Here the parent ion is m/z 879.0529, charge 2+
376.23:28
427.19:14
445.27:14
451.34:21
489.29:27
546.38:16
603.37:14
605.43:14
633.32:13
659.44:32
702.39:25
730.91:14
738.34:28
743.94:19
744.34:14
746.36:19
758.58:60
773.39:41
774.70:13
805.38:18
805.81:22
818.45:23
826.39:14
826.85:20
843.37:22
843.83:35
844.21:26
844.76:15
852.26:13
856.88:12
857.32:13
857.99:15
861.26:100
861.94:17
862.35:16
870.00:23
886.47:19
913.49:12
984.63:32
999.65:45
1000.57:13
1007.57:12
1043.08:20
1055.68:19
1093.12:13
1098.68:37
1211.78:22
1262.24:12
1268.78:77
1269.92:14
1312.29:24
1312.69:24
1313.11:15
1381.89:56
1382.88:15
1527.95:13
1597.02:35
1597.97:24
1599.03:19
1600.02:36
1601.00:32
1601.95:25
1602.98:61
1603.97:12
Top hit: (+304.21)-AIGLVLLATAQVQR (confident, 99%)
Intensity explained: 38%; Backbone bonds with an ion: 8 of 13; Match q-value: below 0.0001; Source protein: Putative transcriptional regulator (KY5_3559c, A0A291QAQ6); Species: Streptomyces formicae; Observed mass: 1756.091 Da; Residues the ladder does not order: T9-R14
Marked peaks:
376.23:28 "b1"
427.19:14 "?"
445.27:14 "?"
451.34:21 "?"
489.29:27 "b2"
546.38:16 "b3"
603.37:14 "?"
605.43:14 "?"
633.32:13 "?"
659.44:32 "b4"
702.39:25 "y6"
730.91:14 "?"
738.34:28 "?"
743.94:19 "?"
744.34:14 "?"
746.36:19 "?"
758.58:60 "b5"
773.39:41 "y7"
774.70:13 "?"
805.38:18 "?"
805.81:22 "?"
818.45:23 "?"
826.39:14 "?"
826.85:20 "?"
843.37:22 "?"
843.83:35 "?"
844.21:26 "?"
844.76:15 "?"
852.26:13 "?"
856.88:12 "?"
857.32:13 "?"
857.99:15 "?"
861.26:100 "?"
861.94:17 "?"
862.35:16 "?"
870.00:23 "p-H2O++"
886.47:19 "y8"
913.49:12 "?"
984.63:32 "b7"
999.65:45 "y9"
1000.57:13 "y9 isotope"
1007.57:12 "?"
1043.08:20 "?"
1055.68:19 "b8"
1093.12:13 "?"
1098.68:37 "y10"
1211.78:22 "y11"
1262.24:12 "?"
1268.78:77 "y12"
1269.92:14 "y12 isotope"
1312.29:24 "?"
1312.69:24 "?"
1313.11:15 "?"
1381.89:56 "y13"
1382.88:15 "y13 isotope"
1527.95:13 "?"
1597.02:35 "?"
1597.97:24 "?"
1599.03:19 "?"
1600.02:36 "?"
1601.00:32 "?"
1601.95:25 "?"
1602.98:61 "?"
1603.97:12 "?"

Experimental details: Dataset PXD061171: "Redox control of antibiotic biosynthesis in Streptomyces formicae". Species sampled: Streptomyces formicae. Experimental condition: material: whole-cell biomass; medium: SFM agar; time: 5 days growth. Proteins were proteolysed with trypsin. Instrument and fragmentation method: Orbitrap Eclipse, CID. Fragments were measured at unit resolution, so match them within 0.5 m/z.